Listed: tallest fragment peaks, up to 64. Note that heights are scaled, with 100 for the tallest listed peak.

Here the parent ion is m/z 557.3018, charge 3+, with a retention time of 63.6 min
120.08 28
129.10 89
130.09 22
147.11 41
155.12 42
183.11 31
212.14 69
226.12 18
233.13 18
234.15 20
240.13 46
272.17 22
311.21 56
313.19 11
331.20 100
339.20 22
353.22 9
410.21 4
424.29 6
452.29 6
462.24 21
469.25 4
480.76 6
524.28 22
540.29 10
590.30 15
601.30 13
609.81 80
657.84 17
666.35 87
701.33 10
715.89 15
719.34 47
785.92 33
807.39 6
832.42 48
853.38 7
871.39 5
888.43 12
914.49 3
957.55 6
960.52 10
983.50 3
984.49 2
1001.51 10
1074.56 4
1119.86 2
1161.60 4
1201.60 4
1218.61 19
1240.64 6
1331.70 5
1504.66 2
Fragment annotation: 129.10 a2; 130.09 y1-NH3; 147.11 y1; 155.12 internal-T[Dehydrated]V-CO; 183.11 internal-T[Dehydrated]V; 212.14 a3; 234.15 y2; 240.13 b3; 311.21 a4; 313.19 y3-H2O; 331.20 y3; 339.20 b4; 353.22 internal-GT[Dehydrated]VI; 424.29 a5; 452.29 b5; 462.24 y4; 480.76 y8++; 524.28 y15+++; 590.30 y5; 601.30 y11-NH3++; 609.81 y11++; 657.84 y12-NH3++; 666.35 y12++; 701.33 y6-H2O; 715.89 y13++; 719.34 y6; 785.92 y15++; 832.42 y7; 960.52 y8; 1074.56 y9; 1161.60 y10; 1218.61 y11; 1331.70 y12
Assignment: VGT[Dehydrated]VIGSNKLEQMPSK
Match confidence: 85%
Monoisotopic mass: 1668.8869 Da
Error: -2.0 ppm
Explained intensity: 86%
From protein: Poly [ADP-ribose] polymerase 1 (PARP1, P09874)
Organism: Homo sapiens
Measured neutral mass: 1668.884 Da
Order not fixed by the main ion series: G2-T3

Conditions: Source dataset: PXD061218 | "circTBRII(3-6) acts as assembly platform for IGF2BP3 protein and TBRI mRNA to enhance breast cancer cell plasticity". This one is from Homo sapiens. Recorded for this sample: strain: MDA-MB-231; material: cell lysate; extract: RNA pull-down with biotinylated antisense probe, on-bead tryptic digest. Digested with trypsin. MS2 spectra: HCD, acquired on Orbitrap Exploris 480.